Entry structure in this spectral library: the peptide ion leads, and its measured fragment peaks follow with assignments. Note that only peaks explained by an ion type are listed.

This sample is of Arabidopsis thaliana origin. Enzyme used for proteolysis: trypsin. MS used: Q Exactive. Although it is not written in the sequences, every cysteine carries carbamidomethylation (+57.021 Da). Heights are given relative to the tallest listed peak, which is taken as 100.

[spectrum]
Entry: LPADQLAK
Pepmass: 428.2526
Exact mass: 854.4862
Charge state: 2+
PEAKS
129.10 (86) "y1-H2O"
130.09 (33) "y1-NH3"
147.11 (44) "y1"
183.15 (38) "a2"
211.15 (9) "b2"
218.15 (9) "y2"
284.13 (10) "internal PAD"
315.13 (7) "internal ADQ"
371.71 (100) "y7++"
412.19 (25) "internal PADQ"
525.27 (13) "b5"
574.33 (33) "y5"
645.36 (78) "y6"
742.41 (49) "y7"
Reliability: near certain

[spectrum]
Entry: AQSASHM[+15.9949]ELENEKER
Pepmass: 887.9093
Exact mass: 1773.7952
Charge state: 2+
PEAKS
175.12 (21) "y1"
183.08 (4) "b2-NH3"
200.10 (14) "b2"
269.12 (7) "b3-H2O"
287.13 (4) "b3"
304.16 (3) "y2"
432.26 (9) "y3"
554.27 (9) "a6"
564.25 (4) "b6-H2O"
582.27 (9) "b6"
665.81 (9) "y10++"
666.31 (10) "y10++ M+1"
675.34 (13) "y5"
677.32 (9) "y11-CH4SO++"
709.33 (4) "y11++"
744.83 (4) "y12++"
756.36 (11) "y13-CH4SO++"
787.34 (4) "y6-NH3"
788.36 (12) "y13++"
794.34 (3) "b8-CH4SO"
804.38 (11) "y6"
855.91 (100) "parent-CH4SO++"
878.89 (8) "parent-H2O++"
879.40 (12) "parent-NH3++"
917.47 (13) "y7"
1046.51 (14) "y8"
1193.54 (10) "y9"
1266.61 (9) "y10-CH4SO"
1279.56 (4) "b12-CH4SO"
1330.60 (4) "y10"
1353.64 (11) "y11-CH4SO"
Reliability: near certain

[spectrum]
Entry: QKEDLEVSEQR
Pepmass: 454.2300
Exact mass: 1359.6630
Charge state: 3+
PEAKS
175.12 (54) "y1"
242.12 (9) "b4-H2O++"
303.18 (35) "y2"
386.20 (34) "b3"
421.72 (7) "b7++"
432.22 (17) "y3"
484.21 (22) "b4-NH3"
519.26 (100) "y4"
597.29 (10) "b5-NH3"
618.32 (38) "y5"
725.35 (7) "b6-H2O"
726.34 (9) "b6-NH3"
Reliability: near certain

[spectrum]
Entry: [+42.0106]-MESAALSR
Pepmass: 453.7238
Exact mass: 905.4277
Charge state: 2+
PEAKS
146.06 (66) "a1"
158.09 (9) "y1-NH3"
159.08 (4) "internal SA"
174.06 (47) "b1"
175.12 (30) "y1"
230.11 (5) "internal SAA"
245.12 (11) "y2-NH3"
262.15 (42) "y2"
303.10 (13) "b2"
358.21 (3) "y3-NH3"
372.12 (23) "b3-H2O"
375.24 (45) "y3"
443.16 (10) "b4-H2O"
446.27 (73) "y4"
517.31 (42) "y5"
586.33 (4) "y6-H2O"
604.34 (100) "y6"
715.38 (27) "y7-H2O"
733.39 (72) "y7"
Reliability: near certain

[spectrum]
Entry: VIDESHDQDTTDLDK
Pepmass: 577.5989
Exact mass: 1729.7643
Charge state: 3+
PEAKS
129.10 (30) "y1-H2O"
130.09 (20) "y1-NH3"
147.11 (30) "y1"
185.17 (100) "a2"
213.16 (13) "b2"
217.08 (9) "internal ES"
225.10 (12) "internal SH"
229.12 (7) "internal ID"
245.08 (8) "internal DE"
253.09 (8) "internal HD"
262.14 (37) "y2"
375.23 (19) "y3"
469.17 (12) "internal DESH"
490.25 (10) "y4"
591.30 (9) "y5"
594.27 (24) "y10++"
628.78 (3) "y11-H2O++"
637.78 (22) "y11++"
692.35 (16) "y6"
693.79 (4) "y12-NH3++"
702.31 (7) "y12++"
750.81 (11) "y13-H2O++"
759.82 (47) "y13++"
807.37 (9) "y7"
816.36 (19) "y14++"
918.41 (8) "y8-NH3"
935.44 (9) "y8"
1050.46 (34) "y9"
1187.52 (7) "y10"
Reliability: near certain